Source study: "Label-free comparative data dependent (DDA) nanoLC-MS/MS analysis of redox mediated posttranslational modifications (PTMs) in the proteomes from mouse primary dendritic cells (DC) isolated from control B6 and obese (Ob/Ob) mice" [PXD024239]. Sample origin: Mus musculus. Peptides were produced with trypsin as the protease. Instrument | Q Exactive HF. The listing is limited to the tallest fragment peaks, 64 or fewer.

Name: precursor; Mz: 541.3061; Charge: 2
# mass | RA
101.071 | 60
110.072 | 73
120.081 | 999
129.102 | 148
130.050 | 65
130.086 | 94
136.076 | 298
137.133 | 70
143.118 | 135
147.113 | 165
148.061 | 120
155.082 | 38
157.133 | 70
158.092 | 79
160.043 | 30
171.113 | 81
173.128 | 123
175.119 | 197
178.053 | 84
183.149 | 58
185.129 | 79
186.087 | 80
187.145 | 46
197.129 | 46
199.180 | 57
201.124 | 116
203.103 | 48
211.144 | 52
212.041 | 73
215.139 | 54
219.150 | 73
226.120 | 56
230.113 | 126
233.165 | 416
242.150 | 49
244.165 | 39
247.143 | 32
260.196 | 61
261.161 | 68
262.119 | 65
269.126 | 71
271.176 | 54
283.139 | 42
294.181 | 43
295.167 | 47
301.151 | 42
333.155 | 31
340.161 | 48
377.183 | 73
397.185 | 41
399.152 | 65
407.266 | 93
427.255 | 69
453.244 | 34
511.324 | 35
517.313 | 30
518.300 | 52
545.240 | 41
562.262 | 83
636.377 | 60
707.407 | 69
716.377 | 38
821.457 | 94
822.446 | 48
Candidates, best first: {"IFNATQFIK": "high"}
Elemental formula: C52H80N12O13; Explained intensity: 44%; Backbone bonds with an ion: 6 of 8; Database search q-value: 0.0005; From protein: Sec1 family domain-containing protein 1 (Scfd1, Q8BRF7); Protein's organism: Mus musculus; Measured neutral mass: 1080.598 Da; Cleavage: one end was not made by the enzyme
Assigned peaks: Q immonium (101.07), F immonium (120.08), y1-H2O (129.10), y1-NH3 (130.09), y1 (147.11), a2 (233.17), y2 (260.20), b2 (261.16), ATQ-H2O internal (283.14), ATQ internal (301.15), FNA internal (333.16), TQF internal (377.18), y3 (407.27), y4-H2O (517.31), y4-NH3 (518.30), y5 (636.38), y6 (707.41), y7 (821.46)